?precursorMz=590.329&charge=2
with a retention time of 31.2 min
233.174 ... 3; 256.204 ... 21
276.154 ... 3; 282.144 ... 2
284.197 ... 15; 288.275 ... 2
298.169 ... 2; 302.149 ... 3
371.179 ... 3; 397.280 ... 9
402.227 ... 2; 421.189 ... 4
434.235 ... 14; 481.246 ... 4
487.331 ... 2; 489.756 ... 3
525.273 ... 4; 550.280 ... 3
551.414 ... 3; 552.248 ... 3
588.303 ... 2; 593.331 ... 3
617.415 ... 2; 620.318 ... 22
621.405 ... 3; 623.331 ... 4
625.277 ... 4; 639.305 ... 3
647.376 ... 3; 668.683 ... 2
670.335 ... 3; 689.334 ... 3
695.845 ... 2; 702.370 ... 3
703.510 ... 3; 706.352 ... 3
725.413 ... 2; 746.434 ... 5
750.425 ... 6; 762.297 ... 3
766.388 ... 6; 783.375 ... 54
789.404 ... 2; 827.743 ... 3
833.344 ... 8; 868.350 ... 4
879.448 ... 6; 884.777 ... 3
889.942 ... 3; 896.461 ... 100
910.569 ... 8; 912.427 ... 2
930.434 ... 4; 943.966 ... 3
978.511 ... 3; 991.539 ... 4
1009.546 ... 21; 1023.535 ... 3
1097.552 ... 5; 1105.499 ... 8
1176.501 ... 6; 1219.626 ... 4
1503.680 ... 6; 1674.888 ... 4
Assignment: [+57.0215]-LLIYWASTR, probability 85%
Elemental formula: C56H86N14O14 | Calculated mass: 1178.6448 Da | Bonds covered: 5 of 8 | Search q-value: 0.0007 | Source protein: Immunoglobulin kappa variable 4-1 (IGKV4-1, P06312) | Protein positions: 72-80 | Protein's organism: Homo sapiens | Neutral mass: 1178.643 Da | Stretches of unproven order: A6-R9
Annotated peaks: 434.235 [y4], 620.318 [y5], 783.375 [y6], 896.461 [y7], 1009.546 [y8], 284.197 [b2], 397.280 [b3], 302.149 [y5-NH3++], 991.539 [y8-H2O], 256.204 [a2], 421.189 [int. YWA]

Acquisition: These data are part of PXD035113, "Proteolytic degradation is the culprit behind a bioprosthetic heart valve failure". The biological source of the sample is Homo sapiens. Digestion enzyme: trypsin. Analysis was carried out on maXis.